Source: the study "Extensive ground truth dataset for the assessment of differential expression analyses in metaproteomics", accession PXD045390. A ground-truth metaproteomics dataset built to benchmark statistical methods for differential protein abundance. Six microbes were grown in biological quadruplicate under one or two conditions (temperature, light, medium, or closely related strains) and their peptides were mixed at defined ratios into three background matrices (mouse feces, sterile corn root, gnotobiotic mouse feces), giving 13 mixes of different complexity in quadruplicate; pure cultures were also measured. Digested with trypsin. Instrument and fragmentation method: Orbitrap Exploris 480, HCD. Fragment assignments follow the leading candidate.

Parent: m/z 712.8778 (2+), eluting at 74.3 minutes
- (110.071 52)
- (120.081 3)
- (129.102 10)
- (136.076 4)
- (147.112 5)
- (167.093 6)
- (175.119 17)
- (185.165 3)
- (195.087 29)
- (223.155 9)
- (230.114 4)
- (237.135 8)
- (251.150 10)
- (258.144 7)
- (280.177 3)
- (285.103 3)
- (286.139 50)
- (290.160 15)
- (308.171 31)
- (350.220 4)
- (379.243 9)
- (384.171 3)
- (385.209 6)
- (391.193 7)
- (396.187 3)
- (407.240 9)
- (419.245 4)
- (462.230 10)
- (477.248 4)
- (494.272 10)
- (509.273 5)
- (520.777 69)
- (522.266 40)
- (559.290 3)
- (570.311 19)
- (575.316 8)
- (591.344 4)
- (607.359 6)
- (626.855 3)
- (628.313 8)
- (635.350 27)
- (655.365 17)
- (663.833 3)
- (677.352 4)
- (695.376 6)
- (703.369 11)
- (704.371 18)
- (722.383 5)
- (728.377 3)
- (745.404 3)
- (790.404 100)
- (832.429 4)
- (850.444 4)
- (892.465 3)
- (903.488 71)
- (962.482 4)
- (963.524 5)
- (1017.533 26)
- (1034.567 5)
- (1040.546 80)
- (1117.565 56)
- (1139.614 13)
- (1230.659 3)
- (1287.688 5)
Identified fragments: y1+ +R = 175.119; y3+ +SE = 391.193; y4+ +A = 462.230; y5+ +L = 575.316; y6+ +Q = 703.369; y7+ +S = 790.404; y8+ +I = 903.488; y9+ +H = 1040.546; y9++ = 520.777; y10+ +V = 1139.614; y10++ = 570.311; y11++ +L = 626.855; y12++ +G = 655.365; b3+ +DGL = 286.139; b4+ +V = 385.209; b5+ +H = 522.266; b6+ +I = 635.350; b7+ +S = 722.383; b8+ +Q = 850.444; b9+ +L = 963.524; b10+ +A = 1034.567; b8-H2O+ = 832.429; b10-NH3+ = 1017.533; b10-NH3++ = 509.273; a3+ = 258.144; a5+ = 494.272; a6+ = 607.359; precursor-NH3++ = 704.371; internal HI-CO = 223.155; internal VH = 237.135; internal HI = 251.150; internal LVH = 350.220; internal GLVH = 407.240; imm H = 110.071
Hits: {"DGLVHISQLASER": "near certain, 99%"}
Mods: none | Elemental formula: C60H101N19O21 | Precursor error: -0.6 ppm | Matched intensity: 75% | Cleavages seen: 11 of 12